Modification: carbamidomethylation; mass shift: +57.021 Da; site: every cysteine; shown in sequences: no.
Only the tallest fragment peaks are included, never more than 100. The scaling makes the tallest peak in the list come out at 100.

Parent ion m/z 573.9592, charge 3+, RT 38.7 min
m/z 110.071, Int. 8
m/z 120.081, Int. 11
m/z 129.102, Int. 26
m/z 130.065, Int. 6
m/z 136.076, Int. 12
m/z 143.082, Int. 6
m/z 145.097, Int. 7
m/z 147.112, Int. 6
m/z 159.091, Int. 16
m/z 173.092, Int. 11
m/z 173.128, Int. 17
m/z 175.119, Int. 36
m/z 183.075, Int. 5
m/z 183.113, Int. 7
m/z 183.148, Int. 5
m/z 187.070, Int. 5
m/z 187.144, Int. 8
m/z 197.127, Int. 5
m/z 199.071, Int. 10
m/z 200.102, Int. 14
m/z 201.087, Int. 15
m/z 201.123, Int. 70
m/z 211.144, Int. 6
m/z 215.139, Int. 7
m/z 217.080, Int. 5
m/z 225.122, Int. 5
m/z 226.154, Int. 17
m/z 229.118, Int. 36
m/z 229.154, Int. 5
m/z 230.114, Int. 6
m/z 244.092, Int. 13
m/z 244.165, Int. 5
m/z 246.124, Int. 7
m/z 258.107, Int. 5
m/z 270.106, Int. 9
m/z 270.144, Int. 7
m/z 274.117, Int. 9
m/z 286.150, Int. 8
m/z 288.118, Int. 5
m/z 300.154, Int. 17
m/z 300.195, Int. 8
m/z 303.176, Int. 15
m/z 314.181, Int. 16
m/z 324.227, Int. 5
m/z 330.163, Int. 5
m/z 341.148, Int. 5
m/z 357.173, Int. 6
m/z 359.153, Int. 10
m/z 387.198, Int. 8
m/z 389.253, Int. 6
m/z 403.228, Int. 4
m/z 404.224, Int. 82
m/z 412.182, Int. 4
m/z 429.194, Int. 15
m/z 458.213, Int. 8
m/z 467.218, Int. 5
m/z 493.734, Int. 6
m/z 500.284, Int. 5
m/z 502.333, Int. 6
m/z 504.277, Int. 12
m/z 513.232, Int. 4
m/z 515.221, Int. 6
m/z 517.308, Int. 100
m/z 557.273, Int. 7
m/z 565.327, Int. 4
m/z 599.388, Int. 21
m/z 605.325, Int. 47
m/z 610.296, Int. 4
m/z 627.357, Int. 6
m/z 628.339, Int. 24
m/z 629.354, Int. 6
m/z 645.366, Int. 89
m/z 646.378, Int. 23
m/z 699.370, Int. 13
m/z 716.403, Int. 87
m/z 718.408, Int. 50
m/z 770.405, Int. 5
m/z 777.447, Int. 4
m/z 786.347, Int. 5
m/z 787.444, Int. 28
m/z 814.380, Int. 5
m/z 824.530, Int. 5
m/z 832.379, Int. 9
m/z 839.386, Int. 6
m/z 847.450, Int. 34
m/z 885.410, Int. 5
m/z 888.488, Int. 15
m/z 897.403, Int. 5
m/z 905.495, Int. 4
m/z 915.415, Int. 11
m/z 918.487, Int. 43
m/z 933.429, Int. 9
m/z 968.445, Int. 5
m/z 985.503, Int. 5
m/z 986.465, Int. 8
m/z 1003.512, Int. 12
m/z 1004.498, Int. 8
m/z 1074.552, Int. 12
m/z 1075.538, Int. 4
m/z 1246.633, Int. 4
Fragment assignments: 175.119: y1 +R, 303.176: y2 +Q, 404.224: y3 +T, 517.308: y4 +I, 645.366: y5 +Q, 716.403: y6 +A, 787.444: y7 +A, 888.488: y8 +T, 1003.512: y9 +D, 1074.552: y10 +A, 1246.633: y12 +TA, 201.123: b2 +LS, 832.379: b8, 933.429: b9 +T, 286.150: y2-NH3, 387.198: y3-NH3, 500.284: y4-NH3, 627.357: y5-H2O, 628.339: y5-NH3, 314.181: y5-H2O²⁺, 699.370: y6-NH3, 985.503: y9-H2O, 183.113: b2-H2O, 270.144: b3-H2O, 557.273: b5-H2O, 915.415: b9-H2O, 986.465: b10-H2O, 173.128: a2, 143.082: internal AA, 145.097: internal TA-CO, 173.092: internal TA, 187.070: internal AD, 187.144: internal IT-CO, 197.127: internal IT-H2O, 199.071: internal DT-H2O, 200.102: internal AQ, 215.139: internal IT, 217.080: internal DT, 230.114: internal TQ, 246.124: internal SW-CO, 258.107: internal AAD, 270.106: internal ADT-H2O, 274.117: internal SW, 288.118: internal ADT, 359.153: internal TAAD, 159.091: immonium W
Shortlist:
#1 LSSWTAADTAAQITQR - 99%
Mods: none
Formula: C73H118N22O26
Monoisotopic mass: 1718.8588 Da
Intensity explained: 59%
Cleavages seen: 12 of 15
Residues whose order the peaks leave open: L1-S2, S3-W4, T5-A6

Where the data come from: The specimen is from Homo sapiens. Fragmentation: HCD.